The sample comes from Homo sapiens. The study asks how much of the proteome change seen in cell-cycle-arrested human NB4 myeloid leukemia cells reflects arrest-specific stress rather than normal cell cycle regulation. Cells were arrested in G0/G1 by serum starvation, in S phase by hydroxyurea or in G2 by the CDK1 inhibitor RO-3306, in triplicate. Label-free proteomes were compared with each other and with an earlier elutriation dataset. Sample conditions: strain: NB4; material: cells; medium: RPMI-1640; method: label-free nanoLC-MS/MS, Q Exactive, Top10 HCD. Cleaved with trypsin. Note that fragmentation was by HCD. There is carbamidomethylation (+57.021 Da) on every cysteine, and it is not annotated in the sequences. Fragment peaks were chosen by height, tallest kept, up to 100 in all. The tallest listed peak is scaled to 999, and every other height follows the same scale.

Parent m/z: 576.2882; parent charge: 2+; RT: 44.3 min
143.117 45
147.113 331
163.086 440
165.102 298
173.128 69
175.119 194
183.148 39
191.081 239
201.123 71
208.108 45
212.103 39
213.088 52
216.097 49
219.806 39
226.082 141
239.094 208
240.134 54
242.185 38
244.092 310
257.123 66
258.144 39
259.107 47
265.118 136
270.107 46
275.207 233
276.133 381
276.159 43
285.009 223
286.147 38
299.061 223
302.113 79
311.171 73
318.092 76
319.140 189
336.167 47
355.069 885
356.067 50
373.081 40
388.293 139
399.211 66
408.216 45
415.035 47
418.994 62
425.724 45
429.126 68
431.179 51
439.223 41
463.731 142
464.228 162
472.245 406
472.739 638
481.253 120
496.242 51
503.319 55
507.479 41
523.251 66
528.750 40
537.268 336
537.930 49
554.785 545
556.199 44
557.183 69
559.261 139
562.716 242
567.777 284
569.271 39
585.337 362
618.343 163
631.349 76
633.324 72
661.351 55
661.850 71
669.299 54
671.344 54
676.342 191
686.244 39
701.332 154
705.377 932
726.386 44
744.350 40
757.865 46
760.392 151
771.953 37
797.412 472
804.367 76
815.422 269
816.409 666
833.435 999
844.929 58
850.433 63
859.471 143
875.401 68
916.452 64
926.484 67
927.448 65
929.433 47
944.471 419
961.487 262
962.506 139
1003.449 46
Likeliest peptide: (carb)-FQQSDDLKK (confidence 0.99)
Monoisotopic mass: 1150.5619 Da
Explained intensity: 45%
Bond coverage: 8 of 8
Species: Homo sapiens
Measured neutral mass: 1150.562 Da
Order not shown by the fragments: none
Marked peaks: y1 at 147.113 | y2 at 275.207 | y3 at 388.293 | y4 at 503.319 | y5 at 618.343 | y6 at 705.377 | y7 at 833.435 | y8 at 961.487 | y8(2+) at 481.253 | b1 at 191.081 | b2 at 319.140 | y7-H2O at 815.422 | y7-NH3 at 816.409 | y7-H2O(2+) at 408.216 | y8-NH3 at 944.471 | y8-H2O(2+) at 472.245 | y8-NH3(2+) at 472.739 | b2-NH3 at 302.113 | a1 at 163.086 | p-NH3(2+) at 567.777 | internal-QS at 216.097 | internal-LK at 242.185 | internal-QQ at 257.123 | internal-SDD at 318.092 | internal-SDDL at 431.179